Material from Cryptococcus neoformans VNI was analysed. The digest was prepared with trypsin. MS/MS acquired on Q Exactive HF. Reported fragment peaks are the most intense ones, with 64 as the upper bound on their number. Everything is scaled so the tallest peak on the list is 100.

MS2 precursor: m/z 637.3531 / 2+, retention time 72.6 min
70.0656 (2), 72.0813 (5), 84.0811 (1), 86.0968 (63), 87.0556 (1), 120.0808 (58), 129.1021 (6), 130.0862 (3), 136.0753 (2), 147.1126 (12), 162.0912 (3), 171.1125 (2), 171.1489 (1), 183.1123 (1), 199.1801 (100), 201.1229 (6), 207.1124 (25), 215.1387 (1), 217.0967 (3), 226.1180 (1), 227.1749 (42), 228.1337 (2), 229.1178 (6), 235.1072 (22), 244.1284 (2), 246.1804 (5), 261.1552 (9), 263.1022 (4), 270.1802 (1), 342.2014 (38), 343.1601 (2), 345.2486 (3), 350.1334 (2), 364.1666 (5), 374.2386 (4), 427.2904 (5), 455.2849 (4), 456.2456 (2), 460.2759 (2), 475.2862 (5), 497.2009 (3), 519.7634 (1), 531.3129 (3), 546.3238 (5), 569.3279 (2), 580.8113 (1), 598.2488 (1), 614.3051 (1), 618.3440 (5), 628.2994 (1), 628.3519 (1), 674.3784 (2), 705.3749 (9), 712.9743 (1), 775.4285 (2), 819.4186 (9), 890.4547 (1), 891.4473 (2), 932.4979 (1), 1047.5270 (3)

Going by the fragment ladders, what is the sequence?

The precursor m/z of 637.3531 at charge 2+ translates to a neutral mass of 1272.692 Da.

The y ladder begins at 19.018 (water plus a proton) and is read from the C-terminus:
y1 147.1126: +128.0948 = K
y2 246.1804: +99.0678 = V
y3 345.2486: +99.0682 = V
y4 460.2759: +115.0273 = D
y5 531.3129: +71.0370 = A
y6 618.3440: +87.0311 = S
y7 705.3749: +87.0309 = S
y8 819.4186: +114.0437 = N
y9 932.4979: +113.0793 = L/I
y10 1047.5270: +115.0291 = D
Step from the last y ion to MH+: 226.17 = perhaps L/I + L/I

b ions read from the N-terminal end; the starting point is a proton (1.007):
b2 227.1749: +226.1676 = perhaps L/I + L/I
b3 342.2014: +115.0265 = D
b4 455.2849: +113.0835 = L/I
b5 569.3279: +114.0430 = N

What the steps support is <226.1676>DLNSSADVVK; they leave the rest open. L is written for L/I.

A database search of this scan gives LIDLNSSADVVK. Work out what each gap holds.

226.1676 Da is LI, whose residues add up to 226.168.
The whole peptide comes to 1272.693 Da, against 1272.692 measured.

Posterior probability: 99%
Annotated peaks: imm V 72.0813; imm K-NH3 84.0811; imm L/I 86.0968; imm N 87.0556; y1-H2O 129.1021; y1-NH3 130.0862; y1 147.1126; a2 199.1801; int ID-CO 201.1229; b2 227.1749; int LN 228.1337; int ID 229.1178; y2 246.1804; b3 342.2014; int DLN 343.1601; y3 345.2486; a4 427.2904; b4 455.2849; int IDLN 456.2456; y4 460.2759; y5 531.3129; b5 569.3279; y11++ 580.8113; y6 618.3440; precursor-H2O++ 628.3519; y7 705.3749; y8 819.4186; y9 932.4979; y10 1047.5270